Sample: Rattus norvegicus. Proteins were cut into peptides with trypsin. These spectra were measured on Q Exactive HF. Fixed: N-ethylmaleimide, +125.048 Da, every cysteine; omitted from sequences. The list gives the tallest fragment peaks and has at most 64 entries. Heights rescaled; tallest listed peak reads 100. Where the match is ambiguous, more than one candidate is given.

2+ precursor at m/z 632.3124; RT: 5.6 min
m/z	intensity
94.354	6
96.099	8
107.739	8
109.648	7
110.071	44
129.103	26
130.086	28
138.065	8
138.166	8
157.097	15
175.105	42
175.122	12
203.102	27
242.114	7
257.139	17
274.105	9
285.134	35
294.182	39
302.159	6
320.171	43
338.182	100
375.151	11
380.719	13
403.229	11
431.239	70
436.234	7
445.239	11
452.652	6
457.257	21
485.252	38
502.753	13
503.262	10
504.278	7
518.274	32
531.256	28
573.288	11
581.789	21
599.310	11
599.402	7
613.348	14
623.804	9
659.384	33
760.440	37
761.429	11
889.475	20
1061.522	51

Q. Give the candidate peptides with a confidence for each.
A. TTGDETGAKVER - confident

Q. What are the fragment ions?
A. a2 (175.105), y1 (175.122), b2 (203.102), b3-H2O (242.114), internal TGD (274.105), b4 (375.151), y7++ (380.719), y3 (403.229), y8-H2O++ (436.234), y8++ (445.239), y9++ (502.753), y11++ (581.789), prec-NH3++ (623.804), y6 (659.384), y7 (760.440), y8 (889.475), y10 (1061.522)

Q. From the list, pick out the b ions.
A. b2 and b4.

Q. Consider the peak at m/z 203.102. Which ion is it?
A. m/z 203.102 represents b2, namely the first 2 residues (TT), charge 1+.